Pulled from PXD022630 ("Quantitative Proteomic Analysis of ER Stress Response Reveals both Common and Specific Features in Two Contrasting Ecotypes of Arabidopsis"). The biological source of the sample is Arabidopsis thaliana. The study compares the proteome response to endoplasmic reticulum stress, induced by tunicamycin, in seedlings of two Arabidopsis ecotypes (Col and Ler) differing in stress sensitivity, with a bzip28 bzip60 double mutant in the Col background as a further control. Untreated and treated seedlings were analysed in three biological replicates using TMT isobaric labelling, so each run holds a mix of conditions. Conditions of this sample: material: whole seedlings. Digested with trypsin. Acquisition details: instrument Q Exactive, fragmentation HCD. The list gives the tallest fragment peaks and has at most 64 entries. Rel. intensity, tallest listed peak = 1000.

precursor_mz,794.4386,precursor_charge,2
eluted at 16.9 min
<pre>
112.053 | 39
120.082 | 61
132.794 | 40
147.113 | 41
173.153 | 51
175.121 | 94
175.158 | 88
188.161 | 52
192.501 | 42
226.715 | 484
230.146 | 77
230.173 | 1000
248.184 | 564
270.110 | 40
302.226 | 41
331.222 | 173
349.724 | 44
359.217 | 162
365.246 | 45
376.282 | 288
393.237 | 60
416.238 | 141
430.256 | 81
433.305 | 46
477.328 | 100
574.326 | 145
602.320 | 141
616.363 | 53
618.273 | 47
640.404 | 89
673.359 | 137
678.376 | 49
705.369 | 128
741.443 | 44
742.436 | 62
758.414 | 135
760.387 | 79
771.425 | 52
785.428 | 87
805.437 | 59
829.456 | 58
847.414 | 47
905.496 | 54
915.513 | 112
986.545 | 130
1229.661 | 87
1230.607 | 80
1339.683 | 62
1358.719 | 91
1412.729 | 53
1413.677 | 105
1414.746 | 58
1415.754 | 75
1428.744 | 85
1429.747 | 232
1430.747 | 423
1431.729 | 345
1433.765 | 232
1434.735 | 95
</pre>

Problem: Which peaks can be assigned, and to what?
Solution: 376.28 y1+, 477.33 y2+, 741.44 y4+, 915.51 y6+, 986.55 y7+, 1229.66 y9+, 359.22 b1+, 416.24 b2+, 602.32 b3+, 673.36 b4+, 760.39 b5+, 847.41 b6+, 331.22 a1+, 574.33 a3+, 785.43 precursor-H2O++, 230.17 intact tag

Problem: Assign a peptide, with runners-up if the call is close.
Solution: (tmt)-EGWASSTYTK(tmt)
Match probability: 0.99

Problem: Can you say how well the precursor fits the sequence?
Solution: Computed m/z 794.4246, giving +17.6 ppm error.

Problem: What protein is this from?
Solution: Elongation factor family protein (EMB2785, F4IPW5), residues 226 to 235 (not unique: other genes encoding it, 2).

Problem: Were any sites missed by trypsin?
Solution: There are none.